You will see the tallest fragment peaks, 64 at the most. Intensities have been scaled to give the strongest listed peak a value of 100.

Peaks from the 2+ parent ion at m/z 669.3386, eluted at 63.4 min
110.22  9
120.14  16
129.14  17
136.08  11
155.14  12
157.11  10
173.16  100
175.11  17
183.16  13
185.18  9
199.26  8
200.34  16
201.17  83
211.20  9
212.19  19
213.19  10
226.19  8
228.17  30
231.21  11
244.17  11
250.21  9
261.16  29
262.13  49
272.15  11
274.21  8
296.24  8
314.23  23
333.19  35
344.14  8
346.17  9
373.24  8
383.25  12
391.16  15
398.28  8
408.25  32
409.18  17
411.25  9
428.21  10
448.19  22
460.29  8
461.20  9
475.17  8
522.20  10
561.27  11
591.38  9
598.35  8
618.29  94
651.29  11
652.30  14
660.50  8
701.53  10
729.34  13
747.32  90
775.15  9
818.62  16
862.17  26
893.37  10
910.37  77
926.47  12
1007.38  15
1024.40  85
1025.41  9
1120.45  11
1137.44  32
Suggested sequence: SLLNYEGLDASR (confidence 0.99)
Modifications: none
Elemental formula: C57H92N16O21
Intensity explained: 63%
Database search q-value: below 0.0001
Order not fixed by the main ion series: S1-L2
Fragment matches:
136.08 → imm Y
157.11 → y1-18
173.16 → a2
175.11 → y1
183.16 → b2-18
201.17 → b2
244.17 → y2-18
262.13 → y2
296.24 → b3-18
314.23 → b3
333.19 → y3
411.25 → b4-17
428.21 → b4
448.19 → y4
561.27 → y5
591.38 → b5
618.29 → y6
660.50 → p-18^2
729.34 → y7-18
747.32 → y7
893.37 → y8-17
910.37 → y8
1007.38 → y9-17
1024.40 → y9
1025.41 → y9 iso1
1137.44 → y10

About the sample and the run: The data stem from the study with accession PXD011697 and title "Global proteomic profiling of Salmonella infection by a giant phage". organism=Salmonella phage SPN3US. The sample: material: cells; medium: M9CA medium with glucose. enzyme=trypsin. Instrument used: Orbitrap Fusion Lumos. MS2 resolution: low (0.5 m/z tolerance).